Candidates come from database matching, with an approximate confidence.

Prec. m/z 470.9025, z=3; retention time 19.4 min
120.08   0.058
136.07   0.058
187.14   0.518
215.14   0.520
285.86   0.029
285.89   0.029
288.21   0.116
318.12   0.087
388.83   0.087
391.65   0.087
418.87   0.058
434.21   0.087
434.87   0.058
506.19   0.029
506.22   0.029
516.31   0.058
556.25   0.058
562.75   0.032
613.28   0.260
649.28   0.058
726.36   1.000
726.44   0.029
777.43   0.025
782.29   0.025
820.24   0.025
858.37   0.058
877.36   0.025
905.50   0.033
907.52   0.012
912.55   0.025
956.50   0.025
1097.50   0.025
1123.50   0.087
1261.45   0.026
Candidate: HC(+57.02)AHEFILDLR (98%)
Modified residues: carbamidomethylation on C2
Monoisotopic mass: 1409.6874 Da
Mass error: -1.2 ppm
Matched intensity: 16%
Bonds covered: 5 of 10
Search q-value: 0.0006
Stretches of unproven order: H1-H4, L8-D9, L10-R11
Fragment ions: 288.21 is y2, 516.31 is y4, 905.50 is y7, 506.19 is b4, 318.12 is b5++, 782.29 is b6, 391.65 is b6++, 1123.50 is b9, 877.36 is b7-H2O, 120.08 is imm(F)

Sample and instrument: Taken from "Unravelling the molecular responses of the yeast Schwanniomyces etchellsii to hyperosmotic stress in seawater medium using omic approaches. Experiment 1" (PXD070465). The enzyme used for digestion was trypsin. These spectra were measured on TripleTOF 6600+.